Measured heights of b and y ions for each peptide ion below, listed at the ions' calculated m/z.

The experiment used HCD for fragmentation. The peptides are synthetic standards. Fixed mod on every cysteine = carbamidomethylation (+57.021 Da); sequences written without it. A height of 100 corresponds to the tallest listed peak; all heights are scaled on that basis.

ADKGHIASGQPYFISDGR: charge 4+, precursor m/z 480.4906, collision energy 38
  175.119 25 "y1"
  187.071 12 "b2"
  232.140 100 "y2"
  311.669 4 "b6^2"
  347.188 8 "b7^2"
  390.704 6 "b8^2"
  419.214 11 "b9^2"
  434.199 55 "y4"
  483.244 40 "b10^2"
  509.247 23 "b5"
  531.770 6 "b11^2"
  547.283 49 "y5"
  613.302 2 "b12^2"
  622.331 13 "b6"
  693.368 11 "b7"
  694.352 60 "y6"
  780.400 5 "b8"
  837.421 7 "b9"
  857.415 4 "y7"
  965.480 15 "b10"

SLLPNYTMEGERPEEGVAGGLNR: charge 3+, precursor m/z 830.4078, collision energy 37
  175.119 14 "y1"
  201.123 47 "b2"
  314.207 2 "b3"
  516.289 8 "y5"
  587.326 10 "y6"
  627.831 10 "y12^2"
  720.863 36 "y14^2"
  743.416 12 "y8"
  785.384 22 "y15^2"
  850.905 33 "y16^2"
  872.458 8 "y9"
  901.429 52 "y17^2"
  902.415 8 "b16^2"
  982.960 33 "y18^2"
  1039.982 44 "y19^2"
  1088.508 100 "y20^2"
  1098.554 26 "y11"
  1145.050 6 "y21^2"

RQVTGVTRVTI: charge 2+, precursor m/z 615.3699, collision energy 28
  233.150 34 "y2"
  449.764 100 "b8^2"
  485.283 17 "b4"
  499.299 30 "b9^2"
  549.823 48 "b10^2"
  641.373 55 "b6"
  745.457 13 "y7"
  846.504 24 "y8"
  945.573 32 "y9"
  1073.631 88 "y10"

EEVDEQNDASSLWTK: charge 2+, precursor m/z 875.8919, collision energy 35
  147.113 37 "y1"
  248.160 58 "y2"
  259.092 100 "b2"
  434.240 62 "y3"
  473.188 13 "b4"
  547.324 28 "y4"
  634.356 31 "y5"
  721.388 38 "y6"
  792.425 22 "y7"
  907.452 21 "y8"
  1021.495 34 "y9"
  1149.553 16 "y10"
  1278.596 14 "y11"
  1393.623 26 "y12"

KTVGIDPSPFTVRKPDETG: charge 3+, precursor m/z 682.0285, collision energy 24
  177.087 3 "y2"
  230.150 9 "b2"
  329.218 3 "b3"
  356.205 2 "b7^2"
  386.240 2 "b4"
  499.324 6 "b5"
  501.764 2 "y9^2"
  518.209 4 "y5"
  614.351 34 "b6"
  623.825 16 "y11^2"
  646.304 2 "y6"
  667.341 8 "y12^2"
  699.891 3 "b13^2"
  715.867 100 "y13^2"
  763.938 5 "b14^2"
  773.381 22 "y14^2"
  798.436 9 "b8"
  829.923 5 "y15^2"
  858.434 36 "y16^2"
  869.978 7 "b16^2"
  907.968 43 "y17^2"
  934.499 3 "b17^2"
  958.492 46 "y18^2"
  1002.521 2 "y9"
  1149.590 3 "y10"
  1246.643 2 "y11"
  1430.727 2 "y13"

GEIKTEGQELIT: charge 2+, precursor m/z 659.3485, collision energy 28
  120.066 7 "y1"
  187.071 13 "b2"
  233.150 37 "y2"
  300.155 7 "b3"
  346.234 2 "y3"
  422.214 9 "b8^2"
  428.250 2 "b4"
  475.276 1 "y4"
  486.735 70 "b9^2"
  543.277 29 "b10^2"
  566.316 1 "y10^2"
  599.819 5 "b11^2"
  658.341 10 "b6"
  715.362 3 "b7"
  843.421 15 "b8"
  972.463 100 "b9"
  1018.542 3 "y9"
  1085.547 99 "b10"
  1131.626 1 "y10"
  1198.631 4 "b11"

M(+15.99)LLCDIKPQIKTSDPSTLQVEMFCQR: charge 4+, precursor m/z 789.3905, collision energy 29
  175.119 32 "y1"
  261.127 30 "b2"
  303.178 14 "y2"
  305.642 6 "y4^2"
  371.162 5 "y5^2"
  374.211 32 "b3"
  463.208 36 "y3"
  485.218 6 "y7^2"
  534.241 8 "b4"
  610.277 63 "y4"
  648.997 7 "b17^3"
  649.268 8 "b5"
  729.378 18 "b19^3"
  729.396 18 "b12^2"
  741.317 57 "y5"
  830.426 24 "b14^2"
  870.360 100 "y6"
  922.468 14 "b16^2"
  965.478 16 "y24^3"
  969.428 78 "y7"
  972.992 23 "b17^2"
  1029.534 19 "b18^2"
  1093.563 22 "b19^2"
  1097.487 28 "y8"

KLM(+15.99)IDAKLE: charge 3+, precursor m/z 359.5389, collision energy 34
  148.060 42 "y1"
  195.114 48 "b3^2"
  230.642 2 "y4^2"
  242.186 36 "b2"
  261.145 27 "y2"
  389.222 100 "b3"
  460.277 44 "y4"
  502.306 15 "b4"
  575.304 22 "y5"
  617.333 5 "b5"
  688.370 3 "b6"
  688.388 3 "y6"

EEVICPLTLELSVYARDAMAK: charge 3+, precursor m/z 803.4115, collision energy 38
  147.113 60 "y1"
  218.150 41 "y2"
  259.092 33 "b2"
  349.190 17 "y3"
  358.161 11 "b3"
  420.228 18 "y4"
  612.824 13 "y11^2"
  691.356 13 "y6"
  733.887 21 "y13^2"
  762.393 20 "y7"
  925.456 60 "y8"
  1024.524 39 "y9"
  1111.556 100 "y10"
  1224.641 91 "y11"
  1353.683 86 "y12"
  1466.767 49 "y13"

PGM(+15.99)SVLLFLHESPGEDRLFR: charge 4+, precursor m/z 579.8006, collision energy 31
  155.081 19 "b2"
  175.119 8 "y1"
  296.190 10 "y4^2"
  302.117 19 "b3"
  353.703 27 "y5^2"
  389.149 6 "b4"
  448.221 45 "y11^3"
  485.916 15 "y12^3"
  488.217 8 "b5"
  495.262 13 "y8^2"
  534.939 16 "y13^3"
  538.778 36 "y9^2"
  556.302 9 "b10^2"
  572.634 11 "y14^3"
  591.373 5 "y4"
  601.301 12 "b6"
  603.299 56 "y10^2"
  610.328 25 "y15^3"
  620.823 5 "b11^2"
  643.351 15 "y16^3"
  671.829 100 "y11^2"
  714.385 20 "b7"
  721.374 13 "y18^3"
  728.371 37 "y12^2"
  740.381 25 "y19^3"
  741.376 11 "b14^2"
  801.905 32 "y13^2"
  858.447 30 "y14^2"
  861.454 14 "b8"
  914.989 21 "y15^2"
  964.523 7 "y16^2"
  974.538 8 "b9"
  1008.039 11 "y17^2"

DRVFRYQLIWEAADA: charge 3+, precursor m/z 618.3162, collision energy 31
  205.082 43 "y2"
  272.135 1 "b2"
  276.119 4 "y3"
  347.156 2 "y4"
  483.251 1 "b7^2"
  539.793 6 "b8^2"
  596.335 26 "b9^2"
  674.373 1 "b5"
  689.375 30 "b10^2"
  753.896 100 "b11^2"
  789.415 79 "b12^2"
  824.933 56 "b13^2"
  882.447 27 "b14^2"